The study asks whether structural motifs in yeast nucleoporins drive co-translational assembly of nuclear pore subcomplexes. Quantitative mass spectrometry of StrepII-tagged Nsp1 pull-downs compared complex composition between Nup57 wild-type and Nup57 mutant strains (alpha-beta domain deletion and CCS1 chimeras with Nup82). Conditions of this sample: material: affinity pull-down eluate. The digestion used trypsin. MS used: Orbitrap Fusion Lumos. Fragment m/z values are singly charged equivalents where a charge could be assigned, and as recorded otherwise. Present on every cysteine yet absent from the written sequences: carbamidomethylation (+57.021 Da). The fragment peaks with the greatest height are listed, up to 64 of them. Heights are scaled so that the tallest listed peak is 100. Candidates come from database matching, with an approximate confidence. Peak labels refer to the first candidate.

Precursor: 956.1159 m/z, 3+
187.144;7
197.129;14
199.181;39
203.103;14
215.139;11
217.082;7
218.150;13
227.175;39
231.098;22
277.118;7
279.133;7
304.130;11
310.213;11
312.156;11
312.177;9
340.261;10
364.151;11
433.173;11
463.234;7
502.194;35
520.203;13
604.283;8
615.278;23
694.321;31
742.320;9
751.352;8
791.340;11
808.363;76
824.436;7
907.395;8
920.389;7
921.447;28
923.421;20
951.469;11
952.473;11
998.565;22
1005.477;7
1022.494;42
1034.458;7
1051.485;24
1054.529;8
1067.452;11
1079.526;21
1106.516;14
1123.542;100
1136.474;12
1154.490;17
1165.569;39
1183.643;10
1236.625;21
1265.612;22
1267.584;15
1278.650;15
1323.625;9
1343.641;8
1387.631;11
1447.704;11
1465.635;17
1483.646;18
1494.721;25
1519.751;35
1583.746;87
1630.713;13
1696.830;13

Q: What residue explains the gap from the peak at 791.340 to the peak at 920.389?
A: Between the peaks lies a gap of 129.049, matching glutamate (E), for which the residue mass is 129.043.

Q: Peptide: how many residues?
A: 26 residues.

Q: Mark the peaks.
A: y2 +AK (218.15), y4 +NM (463.23), y7 +GSS (694.32), y8 +N (808.36), y9 +I (921.45), y10 +T (1022.49), y11 +T (1123.54), y12 +I (1236.63), b2 +TE (231.10), b7 (791.34), b8 +E (920.39), b9 +F (1067.45), b10 +S (1154.49), b13 +ISE (1483.65), b13^2 (742.32), b14 +F (1630.71), y10-17 (1005.48), y11-17 (1106.52), y14-18 (1494.72), b10-18 (1136.47), b13-18 (1465.64), a2 (203.10), int(IT-28) (187.14), int(IT-18) (197.13), int(IT) (215.14), int(SE) (217.08), int(EF) (277.12), int(EFS) (364.15)

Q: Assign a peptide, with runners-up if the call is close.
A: TETSDEKEFSISEFITTINGSSNMAK
Match probability: 0.99

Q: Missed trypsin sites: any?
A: No cut occurred after K7, so the count is 1.

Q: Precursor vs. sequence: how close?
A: Error in ppm: +1.1 (calculated m/z 956.1148).